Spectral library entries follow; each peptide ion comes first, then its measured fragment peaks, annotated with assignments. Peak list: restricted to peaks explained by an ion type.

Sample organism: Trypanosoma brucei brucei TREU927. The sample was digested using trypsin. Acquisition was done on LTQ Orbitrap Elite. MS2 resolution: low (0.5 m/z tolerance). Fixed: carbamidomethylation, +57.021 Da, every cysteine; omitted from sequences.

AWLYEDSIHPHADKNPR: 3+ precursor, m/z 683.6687
230.17 = 0.041 = a2
254.11 = 0.023 = y2-H2O
258.02 = 0.188 = b2
371.19 = 0.055 = b3
372.22 = 0.013 = b3 M+1
514.33 = 0.059 = y4
527.49 = 0.027 = y9-H2O(2+)
536.47 = 0.070 = y9(2+)
593.12 = 0.021 = y10(2+)
598.17 = 0.232 = y15(3+) or b10-H2O(2+)
636.56 = 0.066 = y11(2+)
660.13 = 0.140 = y16(3+)
663.41 = 0.052 = b5
694.10 = 0.062 = y12(2+)
758.56 = 0.294 = y13(2+)
840.07 = 1.000 = y14(2+)
887.61 = 0.046 = y15-H2O(2+)
896.58 = 0.884 = y15(2+)
934.60 = 0.056 = y8
935.70 = 0.024 = y8 M+1
Confidence: 99%